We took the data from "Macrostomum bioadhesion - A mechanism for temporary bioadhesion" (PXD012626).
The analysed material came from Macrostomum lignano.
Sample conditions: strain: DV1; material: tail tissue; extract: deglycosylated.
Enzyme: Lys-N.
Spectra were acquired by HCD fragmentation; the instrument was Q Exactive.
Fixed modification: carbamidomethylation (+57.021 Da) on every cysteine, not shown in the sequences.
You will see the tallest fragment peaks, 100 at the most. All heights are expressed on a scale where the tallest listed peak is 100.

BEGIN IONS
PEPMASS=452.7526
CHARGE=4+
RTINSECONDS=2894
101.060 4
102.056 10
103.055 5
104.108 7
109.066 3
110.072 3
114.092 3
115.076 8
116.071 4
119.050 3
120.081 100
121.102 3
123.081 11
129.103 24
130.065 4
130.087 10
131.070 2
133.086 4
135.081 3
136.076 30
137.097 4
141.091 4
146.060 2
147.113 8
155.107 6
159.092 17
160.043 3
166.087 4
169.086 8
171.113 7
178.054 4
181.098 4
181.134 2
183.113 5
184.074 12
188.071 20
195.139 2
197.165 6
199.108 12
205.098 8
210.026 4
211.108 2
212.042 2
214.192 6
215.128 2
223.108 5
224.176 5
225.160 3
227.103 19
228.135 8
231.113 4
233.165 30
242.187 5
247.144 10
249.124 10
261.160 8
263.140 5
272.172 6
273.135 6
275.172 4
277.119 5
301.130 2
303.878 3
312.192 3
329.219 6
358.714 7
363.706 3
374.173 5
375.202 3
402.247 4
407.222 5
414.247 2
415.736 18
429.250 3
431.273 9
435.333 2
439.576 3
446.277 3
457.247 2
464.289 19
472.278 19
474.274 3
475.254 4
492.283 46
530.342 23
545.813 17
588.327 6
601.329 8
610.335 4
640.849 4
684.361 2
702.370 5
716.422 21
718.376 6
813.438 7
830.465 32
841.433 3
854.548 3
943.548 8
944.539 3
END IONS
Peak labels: 147.11 y1 +K, 275.17 y3 +GA, 431.27 y4 +R, 530.34 y5 +V, 716.42 y6 +W, 358.71 y6 2+, 830.47 y7 +N, 415.74 y7 2+, 943.55 y8 +L, 472.28 y8 2+, 545.81 y9 2+ +F, 610.34 y10 2+ +E, 407.22 y10 3+, 439.58 y11 3+ +P, 242.19 b2 +KI, 329.22 b3 +S, 492.28 b4 +Y, 718.38 b6 +PE, 129.10 y1-H2O, 130.09 y1-NH3, 414.25 y4-NH3, 813.44 y7-NH3, 601.33 y10-H2O 2+, 224.18 b2-H2O, 225.16 b2-NH3, 312.19 b3-NH3, 474.27 b4-H2O, 475.25 b4-NH3, 214.19 a2, 464.29 a4, 199.11 internal PE-CO, 227.10 internal PE, 228.14 internal LN, 233.17 internal FL-CO, 249.12 internal EF-CO, 261.16 internal FL, 273.14 internal NW-CO, 277.12 internal EF, 301.13 internal NW, 374.17 internal PEF, 375.20 internal FLN, 102.06 imm E, 120.08 imm F, 136.08 imm Y, 159.09 imm W
Best candidate: KISYPEFLNWVRGAK
Probability: 99%
Other possibilities: nothing close
Chemical formula: C86H130N22O21
Calculated mass: 1806.9781 Da
Share of listed intensity explained: 70%
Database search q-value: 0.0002
Residues whose order the peaks leave open: K1-I2, G13-A14